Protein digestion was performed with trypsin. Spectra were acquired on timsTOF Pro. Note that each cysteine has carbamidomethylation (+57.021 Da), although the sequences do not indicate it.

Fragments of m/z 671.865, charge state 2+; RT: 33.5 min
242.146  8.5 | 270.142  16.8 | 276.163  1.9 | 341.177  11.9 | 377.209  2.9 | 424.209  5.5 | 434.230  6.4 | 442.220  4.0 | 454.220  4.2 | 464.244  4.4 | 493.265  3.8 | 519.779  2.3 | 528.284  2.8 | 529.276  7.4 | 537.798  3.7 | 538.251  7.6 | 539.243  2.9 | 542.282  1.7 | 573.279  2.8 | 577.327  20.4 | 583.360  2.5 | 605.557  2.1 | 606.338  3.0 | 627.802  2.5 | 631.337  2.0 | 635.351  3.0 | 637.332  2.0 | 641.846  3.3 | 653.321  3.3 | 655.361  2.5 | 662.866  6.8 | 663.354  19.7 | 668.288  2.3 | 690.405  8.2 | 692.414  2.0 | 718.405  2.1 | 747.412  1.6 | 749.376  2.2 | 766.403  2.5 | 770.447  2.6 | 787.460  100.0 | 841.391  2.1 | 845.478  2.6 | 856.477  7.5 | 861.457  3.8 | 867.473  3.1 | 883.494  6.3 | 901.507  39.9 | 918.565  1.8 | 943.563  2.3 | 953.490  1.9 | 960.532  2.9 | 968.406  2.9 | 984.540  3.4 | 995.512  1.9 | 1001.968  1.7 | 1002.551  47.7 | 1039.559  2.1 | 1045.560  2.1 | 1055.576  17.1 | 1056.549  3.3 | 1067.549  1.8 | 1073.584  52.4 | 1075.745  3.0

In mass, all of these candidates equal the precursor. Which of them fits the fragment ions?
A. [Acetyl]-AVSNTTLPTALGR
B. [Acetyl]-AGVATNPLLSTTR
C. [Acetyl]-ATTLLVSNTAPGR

B fits best. The counts of b and y ions that match are 0 for A, 13 for B and 0 for C.

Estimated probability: 99%
Matched peaks:
y2 +TR	276.163
y3 +T	377.209
y4 +S	464.244
y5 +L	577.327
y6 +L	690.405
y7 +P	787.460
y8 +N	901.507
y9 +T	1002.551
y10 +A	1073.584
b3 +[Acetyl]-AGV	270.142
b4 +A	341.177
b5 +T	442.220
b7 +NP	653.321
b8 +L	766.403
b11 +LST	1067.549
y7-NH3	770.447
y8-H2O	883.494
y9-H2O	984.540
y9-NH3²⁺	493.265
y10-H2O	1055.576
y10-NH3	1056.549
y10-H2O²⁺	528.284
y12-H2O²⁺	606.338
b5-H2O	424.209
b6-H2O	538.251
b6-NH3	539.243
b8-NH3	749.376
a3	242.146
p-H2O²⁺	662.866
p-NH3²⁺	663.354